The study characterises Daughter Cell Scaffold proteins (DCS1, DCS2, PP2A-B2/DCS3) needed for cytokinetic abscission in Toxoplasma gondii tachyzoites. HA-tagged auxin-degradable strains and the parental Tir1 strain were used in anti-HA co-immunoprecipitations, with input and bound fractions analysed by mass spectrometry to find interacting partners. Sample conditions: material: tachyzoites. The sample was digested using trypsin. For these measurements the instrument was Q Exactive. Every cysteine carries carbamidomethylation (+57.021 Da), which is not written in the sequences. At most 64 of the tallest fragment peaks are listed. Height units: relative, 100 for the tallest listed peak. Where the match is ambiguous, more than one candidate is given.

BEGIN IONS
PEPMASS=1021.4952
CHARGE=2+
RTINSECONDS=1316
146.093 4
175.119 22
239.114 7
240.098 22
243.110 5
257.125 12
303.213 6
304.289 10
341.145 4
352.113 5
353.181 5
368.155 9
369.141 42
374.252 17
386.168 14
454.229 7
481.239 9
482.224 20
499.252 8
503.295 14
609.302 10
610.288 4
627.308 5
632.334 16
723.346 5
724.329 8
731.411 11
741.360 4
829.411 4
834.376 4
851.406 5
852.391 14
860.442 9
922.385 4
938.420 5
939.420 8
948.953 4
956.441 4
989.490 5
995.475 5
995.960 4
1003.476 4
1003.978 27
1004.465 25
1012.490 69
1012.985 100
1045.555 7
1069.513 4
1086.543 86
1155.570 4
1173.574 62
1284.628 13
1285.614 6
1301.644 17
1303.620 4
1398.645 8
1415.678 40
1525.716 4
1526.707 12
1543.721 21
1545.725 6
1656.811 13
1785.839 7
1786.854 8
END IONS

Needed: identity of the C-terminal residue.
Arginine, written R.

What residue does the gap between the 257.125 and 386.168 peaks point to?
The gap comes to 129.043. The residue that fits is glutamate (E), residue mass 129.043.

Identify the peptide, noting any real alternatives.
QQELQNQSPEEVEEAKR
Confidence: 99%

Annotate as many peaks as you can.
mz,ion
1012.99,prec-NH3 2+
1086.54,y9
1012.49,prec-H2O 2+
1173.57,y10
369.14,b3-NH3
1415.68,y12
240.10,b2-NH3
175.12,y1
1543.72,y13
482.22,b4-NH3
374.25,y3
1301.64,y11
632.33,y5
503.30,y4
852.39,b7-NH3
386.17,b3
1284.63,y11-NH3
1656.81,y14
1526.71,y13-NH3
257.13,b2
731.41,y6
609.30,b5-H2O
481.24,b4-H2O
368.16,b3-H2O
860.44,y7
499.25,b4
939.42,b8-NH3
1786.85,y15 M+1
1398.65,y12-NH3
724.33,b6-NH3
239.11,b2-H2O
1785.84,y15
303.21,y2
851.41,b7-H2O
723.35,b6-H2O
938.42,b8-H2O
243.11,int(QN)
989.49,y8
627.31,b5
610.29,b5-NH3
948.95,y16-NH3 2+
741.36,b6
1155.57,y10-H2O
956.44,b8
1525.72,y13-H2O
1069.51,y9-NH3

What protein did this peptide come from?
Microneme protein MIC10 (TGGT1_250710, A0A125YLT8), residues 74 to 90.

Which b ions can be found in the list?
b2, b3, b4, b5, b6 and b8.